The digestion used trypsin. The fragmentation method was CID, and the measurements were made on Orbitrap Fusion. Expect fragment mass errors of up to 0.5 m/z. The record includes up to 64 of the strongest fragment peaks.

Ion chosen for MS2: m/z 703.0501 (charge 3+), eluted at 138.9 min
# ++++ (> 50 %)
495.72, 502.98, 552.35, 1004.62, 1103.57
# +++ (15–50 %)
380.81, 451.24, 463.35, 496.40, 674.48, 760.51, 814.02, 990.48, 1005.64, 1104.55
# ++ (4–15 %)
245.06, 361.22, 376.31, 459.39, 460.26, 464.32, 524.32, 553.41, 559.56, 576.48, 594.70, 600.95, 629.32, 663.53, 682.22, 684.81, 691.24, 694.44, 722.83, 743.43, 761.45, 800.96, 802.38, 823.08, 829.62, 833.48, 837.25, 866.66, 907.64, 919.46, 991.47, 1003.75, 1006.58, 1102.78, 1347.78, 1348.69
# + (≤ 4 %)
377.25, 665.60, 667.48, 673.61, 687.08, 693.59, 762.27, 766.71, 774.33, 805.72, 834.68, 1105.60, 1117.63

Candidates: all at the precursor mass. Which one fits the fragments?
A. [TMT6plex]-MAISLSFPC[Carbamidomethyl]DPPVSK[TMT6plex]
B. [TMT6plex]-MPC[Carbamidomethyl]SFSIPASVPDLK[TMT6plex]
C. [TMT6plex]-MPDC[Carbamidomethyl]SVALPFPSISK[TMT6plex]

[TMT6plex]-MPDC[Carbamidomethyl]SVALPFPSISK[TMT6plex], listed as C. Number of matched b and y ions: 4 for A, 4 for B and 17 for C.

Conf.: confident
Peak assignments: 502.98 y7^2+, 1004.62 y7, 495.72 b7^2+, 1103.57 b8, 552.35 b8^2+, 380.81 y5^2+, 760.51 y5, 990.48 b7, 1005.64 y7 M+1, 463.35 y2, 674.48 b10^2+, 1104.55 b8 M+1, 814.02 b13-18^2+, 600.95 b9^2+, 460.26 b6^2+, 823.08 b13^2+, 376.31 y1, 1347.78 b10, 761.45 y5 M+1, 663.53 y4, 559.56 y8^2+, 991.47 b7 M+1, 576.48 y3, 866.66 b14^2+, 919.46 b6, 1348.69 b10 M+1, 802.38 b5-18, 464.32 y2 M+1, 361.22 b1, 907.64 y6, 743.43 y5-17, 722.83 b11^2+, 377.25 y1 M+1, 1117.63 y8